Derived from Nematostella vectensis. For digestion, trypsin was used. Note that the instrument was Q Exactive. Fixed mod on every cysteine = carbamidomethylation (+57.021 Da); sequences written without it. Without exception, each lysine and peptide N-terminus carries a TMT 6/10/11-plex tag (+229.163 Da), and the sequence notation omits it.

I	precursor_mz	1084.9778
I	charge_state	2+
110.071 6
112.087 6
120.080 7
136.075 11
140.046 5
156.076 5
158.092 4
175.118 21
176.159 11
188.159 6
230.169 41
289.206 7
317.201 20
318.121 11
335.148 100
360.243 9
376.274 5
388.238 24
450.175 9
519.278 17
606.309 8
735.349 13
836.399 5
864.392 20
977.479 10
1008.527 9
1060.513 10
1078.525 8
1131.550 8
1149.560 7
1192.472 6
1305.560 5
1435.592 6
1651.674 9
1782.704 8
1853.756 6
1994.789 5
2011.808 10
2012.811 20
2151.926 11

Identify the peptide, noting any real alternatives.
  SAMSEELTAYMFEDCR 99%

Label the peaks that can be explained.
R-NH3 immonium 112.087, F immonium 120.080, Y immonium 136.075, y1-NH3 158.092, y1 175.118, intact tag 230.169, a1 289.206, b1 317.201, y2-NH3 318.121, y2 335.148, a2 360.243, b2 388.238, y3 450.175, b3 519.278, b4 606.309, b5 735.349, a6 836.399, b6 864.392, b7 977.479, b8-H2O 1060.513, b8 1078.525, b9-H2O 1131.550, b9 1149.560, y9 1192.472, y10 1305.560

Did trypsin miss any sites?
Missed sites: 0.

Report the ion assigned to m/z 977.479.
The ion observed at m/z 977.479 is b7. It represents the first 7 residues (SAMSEEL), charge 1+.